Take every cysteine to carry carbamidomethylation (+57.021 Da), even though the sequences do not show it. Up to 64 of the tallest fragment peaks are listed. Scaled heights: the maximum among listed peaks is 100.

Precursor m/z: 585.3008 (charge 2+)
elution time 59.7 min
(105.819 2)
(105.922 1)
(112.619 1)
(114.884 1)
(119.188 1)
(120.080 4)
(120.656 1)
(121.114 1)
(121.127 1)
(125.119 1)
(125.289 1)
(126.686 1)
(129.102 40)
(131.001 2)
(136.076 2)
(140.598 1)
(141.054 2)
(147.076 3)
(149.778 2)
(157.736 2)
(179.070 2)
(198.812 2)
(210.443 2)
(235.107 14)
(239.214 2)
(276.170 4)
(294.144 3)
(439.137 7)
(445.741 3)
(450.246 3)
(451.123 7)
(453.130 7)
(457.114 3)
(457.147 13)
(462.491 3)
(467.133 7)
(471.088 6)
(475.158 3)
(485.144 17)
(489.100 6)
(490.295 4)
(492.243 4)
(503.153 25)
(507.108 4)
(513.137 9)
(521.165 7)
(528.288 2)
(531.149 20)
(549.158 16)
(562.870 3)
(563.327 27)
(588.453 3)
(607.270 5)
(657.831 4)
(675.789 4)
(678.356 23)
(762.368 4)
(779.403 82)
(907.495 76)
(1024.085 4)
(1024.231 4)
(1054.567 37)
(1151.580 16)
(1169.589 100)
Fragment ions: 1169.589: parent, 779.403: y6, 907.495: y7, 1054.567: y8, 563.327: y4, 678.356: y5, 235.107: a2, 607.270: b5, 492.243: b4, 120.080: imm F, 762.368: y6-17, 276.170: int(FK), 450.246: y3, 147.076: y1, 294.144: y2, 445.741: y7-17^2
Sequence: DFKTDLRFQ (confidence 0.99)
PTMs: none
Elemental formula: C53H80N14O16
Theoretical neutral mass: 1168.5877 Da
Bonds covered: 8 of 8
Order not fixed by the main ion series: none

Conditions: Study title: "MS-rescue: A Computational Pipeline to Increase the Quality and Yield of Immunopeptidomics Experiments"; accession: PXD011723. Species: Homo sapiens. Recorded for this sample: strain: Jurkat; material: cells; health: T-cell acute lymphoblastic leukemia; treatment: lysis with sodium deoxycholate; dose: 0.25% (w/v); extract: HLA class I immunoprecipitation (W6/32); fraction: pooled even fractions. No digest: the peptides were measured without adding a protease. The experiment used Orbitrap Fusion Lumos as its mass spectrometer.